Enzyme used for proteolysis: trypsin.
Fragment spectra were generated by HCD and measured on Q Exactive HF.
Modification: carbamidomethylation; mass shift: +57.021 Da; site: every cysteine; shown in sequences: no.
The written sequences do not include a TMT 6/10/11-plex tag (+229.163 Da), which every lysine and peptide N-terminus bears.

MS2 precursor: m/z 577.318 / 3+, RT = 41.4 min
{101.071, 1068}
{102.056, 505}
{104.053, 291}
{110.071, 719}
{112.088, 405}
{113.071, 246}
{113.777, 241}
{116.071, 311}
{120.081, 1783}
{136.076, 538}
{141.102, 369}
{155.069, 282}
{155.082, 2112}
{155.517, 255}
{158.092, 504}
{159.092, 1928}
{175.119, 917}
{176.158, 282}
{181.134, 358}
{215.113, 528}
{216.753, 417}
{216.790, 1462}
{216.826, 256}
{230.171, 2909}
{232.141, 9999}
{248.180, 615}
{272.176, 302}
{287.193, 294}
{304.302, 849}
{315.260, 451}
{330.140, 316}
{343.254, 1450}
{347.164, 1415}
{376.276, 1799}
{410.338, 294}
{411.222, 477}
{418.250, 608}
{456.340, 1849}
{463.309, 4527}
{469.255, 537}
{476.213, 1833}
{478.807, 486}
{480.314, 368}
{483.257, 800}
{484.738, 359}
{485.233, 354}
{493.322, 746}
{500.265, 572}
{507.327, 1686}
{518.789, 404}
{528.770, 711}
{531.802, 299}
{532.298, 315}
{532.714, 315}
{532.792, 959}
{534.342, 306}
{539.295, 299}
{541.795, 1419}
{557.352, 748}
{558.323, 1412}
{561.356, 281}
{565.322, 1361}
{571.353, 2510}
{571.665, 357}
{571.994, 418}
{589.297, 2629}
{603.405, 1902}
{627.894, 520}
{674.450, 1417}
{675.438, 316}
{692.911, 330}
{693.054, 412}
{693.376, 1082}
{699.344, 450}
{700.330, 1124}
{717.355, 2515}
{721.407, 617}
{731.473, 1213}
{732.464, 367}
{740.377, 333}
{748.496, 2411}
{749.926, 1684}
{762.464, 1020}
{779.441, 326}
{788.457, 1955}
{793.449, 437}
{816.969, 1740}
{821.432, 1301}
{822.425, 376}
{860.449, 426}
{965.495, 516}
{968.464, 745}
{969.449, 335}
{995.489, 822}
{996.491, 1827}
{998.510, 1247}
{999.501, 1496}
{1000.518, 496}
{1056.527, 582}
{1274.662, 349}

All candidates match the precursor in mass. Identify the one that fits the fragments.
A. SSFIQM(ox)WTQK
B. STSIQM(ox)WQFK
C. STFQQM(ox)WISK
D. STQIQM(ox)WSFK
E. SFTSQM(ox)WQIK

Candidate C, STFQQM(ox)WISK.

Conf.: 0.99
Peak assignments: y1 at 376.28, y2 at 463.31, y4 at 762.46, b2 at 418.25, b3 at 565.32, b4 at 693.38, b5 at 821.43, b6 at 968.46, Q immonium at 101.07, M immonium at 104.05, F immonium at 120.08, W immonium at 159.09, cleaved tag at 230.17